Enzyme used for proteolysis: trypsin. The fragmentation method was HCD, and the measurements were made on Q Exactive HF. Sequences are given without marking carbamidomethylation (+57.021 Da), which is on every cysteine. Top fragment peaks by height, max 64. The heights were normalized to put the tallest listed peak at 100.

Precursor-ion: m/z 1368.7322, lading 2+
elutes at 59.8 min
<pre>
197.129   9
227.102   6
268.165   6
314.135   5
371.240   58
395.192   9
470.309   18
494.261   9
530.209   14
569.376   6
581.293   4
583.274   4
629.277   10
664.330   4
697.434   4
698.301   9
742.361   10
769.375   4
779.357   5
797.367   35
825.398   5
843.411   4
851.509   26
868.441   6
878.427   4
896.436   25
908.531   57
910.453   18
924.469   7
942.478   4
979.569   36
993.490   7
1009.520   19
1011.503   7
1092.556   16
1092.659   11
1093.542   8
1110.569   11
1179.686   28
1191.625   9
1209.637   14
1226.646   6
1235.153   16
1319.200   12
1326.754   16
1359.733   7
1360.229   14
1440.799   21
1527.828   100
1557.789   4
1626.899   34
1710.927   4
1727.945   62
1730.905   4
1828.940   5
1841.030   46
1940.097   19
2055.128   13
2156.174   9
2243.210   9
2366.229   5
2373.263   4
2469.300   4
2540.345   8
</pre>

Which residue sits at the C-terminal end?
R (arginine).

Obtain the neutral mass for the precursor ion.
2735.450 Da, which is the difference m/z − 1.00728 multiplied by 2.

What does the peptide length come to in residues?
28 residues long.

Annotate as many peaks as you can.
y3+ at 371.24 | y4+ at 470.31 | y5+ at 569.38 | y7+ at 697.43 | y9+ at 851.51 | y10+ at 908.53 | y11+ at 979.57 | y12+ at 1092.66 | y13+ at 1179.69 | y14+ at 1326.75 | y15+ at 1440.80 | y16+ at 1527.83 | y17+ at 1626.90 | y18+ at 1727.95 | y19+ at 1841.03 | y20+ at 1940.10 | y21+ at 2055.13 | y22+ at 2156.17 | y23+ at 2243.21 | y25+ at 2469.30 | y25++ at 1235.15 | y26+ at 2540.35 | y27++ at 1319.20 | b2+ at 197.13 | b3+ at 268.17 | b5+ at 494.26 | b6+ at 581.29 | b8+ at 797.37 | b9+ at 896.44 | b10+ at 1009.52 | b11+ at 1110.57 | b12+ at 1209.64 | b15+ at 1557.79 | b18+ at 1828.94 | b25+ at 2366.23 | y18-NH3+ at 1710.93 | y25-NH3++ at 1226.65 | b7-H2O+ at 664.33 | b8-H2O+ at 779.36 | b9-H2O+ at 878.43 | b11-H2O+ at 1092.56 | b12-H2O+ at 1191.63 | a8+ at 769.38 | a9+ at 868.44 | precursor-H2O++ at 1359.73 | precursor-NH3++ at 1360.23 | internal-PE at 227.10 | internal-PES at 314.14 | internal-PAPE at 395.19 | internal-PESTD at 530.21 | internal-PAPEST at 583.27 | internal-PESTDV at 629.28

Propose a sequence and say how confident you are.
* VPAPESTDVLTVSNFSLAGPGGAVVPVR (99%)

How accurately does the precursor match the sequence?
The calculated m/z comes out at 1368.7320, for an error of +0.2 ppm.

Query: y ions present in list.
y3, y4, y5, y7, y9, y10, y11, y12, y13, y14, y15, y16, y17, y18, y19, y20, y21, y22, y23, y25, y26 and y27.

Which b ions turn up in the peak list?
b2, b3, b5, b6, b8, b9, b10, b11, b12, b15, b18 and b25.

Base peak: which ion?
For m/z 1527.828, the assignment is y16+: the last 16 residues (SNFSLAGPGGAVVPVR), charge 1+.